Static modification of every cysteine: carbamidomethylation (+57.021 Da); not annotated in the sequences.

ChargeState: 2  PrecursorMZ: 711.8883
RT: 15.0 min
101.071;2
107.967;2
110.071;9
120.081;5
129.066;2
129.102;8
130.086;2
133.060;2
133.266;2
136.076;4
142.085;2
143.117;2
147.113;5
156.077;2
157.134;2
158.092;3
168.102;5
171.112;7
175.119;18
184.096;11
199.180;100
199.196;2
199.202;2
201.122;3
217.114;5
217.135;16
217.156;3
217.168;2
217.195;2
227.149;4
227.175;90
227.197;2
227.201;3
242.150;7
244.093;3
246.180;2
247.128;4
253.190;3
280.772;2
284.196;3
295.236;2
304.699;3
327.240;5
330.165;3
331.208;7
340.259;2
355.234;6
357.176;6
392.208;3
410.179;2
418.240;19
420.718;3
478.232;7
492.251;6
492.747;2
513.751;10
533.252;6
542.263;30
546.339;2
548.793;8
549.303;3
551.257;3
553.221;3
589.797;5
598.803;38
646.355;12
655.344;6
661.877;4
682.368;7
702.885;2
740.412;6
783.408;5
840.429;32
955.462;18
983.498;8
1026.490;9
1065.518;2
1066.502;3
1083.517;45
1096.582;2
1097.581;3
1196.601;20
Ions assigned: GA-CO internal = 101.071; Imm-H = 110.071; GA internal = 129.066; IG-CO internal = 143.117; y1-NH3 = 158.092; IG internal = 171.112; y1 = 175.119; a2 = 199.180; b2 = 227.175; IGA internal = 242.150; GAD internal = 244.093; LIG internal = 284.196; y3 = 331.208; b3 = 340.259; LIGA internal = 355.234; IGAD internal = 357.176; y6++ = 392.208; y4 = 418.240; y7++ = 420.718; y8++ = 478.232; y9++ = 513.751; y10-H2O++ = 533.252; y10++ = 542.263; y11-H2O++ = 589.797; y11++ = 598.803; y5 = 646.355; y12++ = 655.344; prec-H2O++ = 702.885; y6 = 783.408; y7 = 840.429; y8 = 955.462; y9 = 1026.490; y10 = 1083.517; y11 = 1196.601
Proposed sequence: LLIGADGHK[Succinyl]SGVR
Certainty: confident
Modified residues: succinylation on K9
Formula: C61H103N19O20
Monoisotopic mass: 1421.7627 Da
Precursor mass error: -0.4 ppm
Bond coverage: 11 of 12
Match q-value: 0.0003
From protein: Ubiquinone biosynthesis monooxygenase COQ6, mitochondrial (Coq6, Q8R1S0)
Position in protein: 211-223
Organism: Mus musculus

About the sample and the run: The biological source of the sample is Mus musculus. Experimental condition: strain: C57BL/6; material: brain tissue; treatment: sham (saline injection); time: 3 days after surgery; extract: succinyllysine-enriched peptides. Proteins were subjected to digestion with trypsin. Spectra were acquired by HCD fragmentation; the instrument was Q Exactive HF.